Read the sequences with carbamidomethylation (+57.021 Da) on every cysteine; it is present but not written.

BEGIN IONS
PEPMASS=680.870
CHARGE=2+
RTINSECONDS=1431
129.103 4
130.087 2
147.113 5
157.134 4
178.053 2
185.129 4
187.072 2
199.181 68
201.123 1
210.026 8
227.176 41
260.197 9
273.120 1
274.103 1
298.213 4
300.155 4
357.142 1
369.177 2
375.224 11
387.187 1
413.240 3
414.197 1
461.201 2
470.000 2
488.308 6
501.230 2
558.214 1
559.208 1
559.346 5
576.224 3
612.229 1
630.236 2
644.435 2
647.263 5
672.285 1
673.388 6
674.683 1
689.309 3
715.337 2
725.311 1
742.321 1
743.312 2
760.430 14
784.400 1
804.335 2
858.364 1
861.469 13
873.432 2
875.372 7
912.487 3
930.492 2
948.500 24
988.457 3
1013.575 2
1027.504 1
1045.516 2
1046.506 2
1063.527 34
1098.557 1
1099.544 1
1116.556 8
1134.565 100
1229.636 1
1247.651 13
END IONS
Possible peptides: {"ILADSTSNAIDLK": "99%"}
Elemental formula: C58H101N15O22; Monoisotopic mass: 1359.7246 Da; Matched intensity: 82%; Cleavages seen: 11 of 12; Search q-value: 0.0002; From protein: Peptidase S8 and S53 subtilisin kexin sedolisin, putative (ACA1_223330, L8GSQ9); Residues: 392-404; Taxon: Acanthamoeba castellanii; Observed mass: 1359.725 Da; Order taken from the database: T6-S7
Ion assignments: y1 at 147.113; y2 at 260.197; y3 at 375.224; y4 at 488.308; y5 at 559.346; y6 at 673.388; y8 at 861.469; y9 at 948.500; y10 at 1063.527; y11 at 1134.565; y12 at 1247.651; b2 at 227.176; b3 at 298.213; b4 at 413.240; b9 at 873.432; y1-H2O at 129.103; y1-NH3 at 130.087; y9-H2O at 930.492; y10-H2O at 1045.516; y10-NH3 at 1046.506; y11-H2O at 1116.556; y12-H2O at 1229.636; a2 at 199.181; int(LA-CO) at 157.134; int(LA) at 185.129; int(AD) at 187.072; int(SNA) at 273.120; int(ADS) at 274.103; int(LAD) at 300.155; int(LADS) at 387.187; int(NAID) at 414.197

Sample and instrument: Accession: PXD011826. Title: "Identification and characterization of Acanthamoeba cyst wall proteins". The sample derives from Acanthamoeba castellanii str. Neff. The sample: strain: Neff; material: purified mature cyst walls. Protease for the digest: trypsin.